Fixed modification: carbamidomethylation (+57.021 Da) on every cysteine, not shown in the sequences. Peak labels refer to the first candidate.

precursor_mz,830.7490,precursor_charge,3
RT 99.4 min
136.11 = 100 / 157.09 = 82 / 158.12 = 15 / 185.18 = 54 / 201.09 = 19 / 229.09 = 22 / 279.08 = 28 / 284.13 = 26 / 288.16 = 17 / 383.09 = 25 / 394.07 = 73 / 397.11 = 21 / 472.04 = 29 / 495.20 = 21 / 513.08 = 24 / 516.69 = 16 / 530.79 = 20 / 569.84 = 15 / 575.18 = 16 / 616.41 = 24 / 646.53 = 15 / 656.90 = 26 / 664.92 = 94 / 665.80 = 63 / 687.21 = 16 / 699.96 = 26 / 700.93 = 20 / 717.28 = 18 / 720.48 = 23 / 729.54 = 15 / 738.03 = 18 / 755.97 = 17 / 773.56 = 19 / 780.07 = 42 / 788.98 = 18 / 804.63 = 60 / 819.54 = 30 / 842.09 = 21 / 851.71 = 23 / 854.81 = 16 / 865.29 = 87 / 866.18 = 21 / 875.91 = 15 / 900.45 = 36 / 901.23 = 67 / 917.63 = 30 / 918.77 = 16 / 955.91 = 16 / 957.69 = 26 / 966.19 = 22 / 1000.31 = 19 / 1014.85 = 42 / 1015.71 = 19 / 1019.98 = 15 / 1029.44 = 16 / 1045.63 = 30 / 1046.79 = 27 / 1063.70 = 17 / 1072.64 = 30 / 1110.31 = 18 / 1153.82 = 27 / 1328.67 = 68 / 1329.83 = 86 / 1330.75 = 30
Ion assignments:
Y immonium: 136.11
a2 or y1-H2O: 157.09
b2: 185.18
y2: 288.16
y9++: 616.41
y10++: 664.92
y5: 717.28
y11-H2O++: 720.48
y11++: 729.54
y12++: 780.07
y6: 804.63
b8: 819.54
y14++: 865.29
y15++: 900.45
y7: 917.63
y7 isotope: 918.77
y17++: 1014.85
y8: 1045.63
y19++: 1153.82
y10: 1328.67
Peptide matches:
1. ALYDDLAGLTEPWQLSEHYLR (confidence 0.99)
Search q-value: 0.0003; Order taken from the database: A1-L2, Y3-D4, D5-L6, E17-Y19, L20-R21

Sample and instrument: Taxon: Methylorubrum extorquens PA1. Recorded for this sample: strain: PA1; material: bacterial cells. For digestion, trypsin was used. Acquired on Orbitrap Fusion with HCD. Fragment m/z values are accurate only to about 0.5.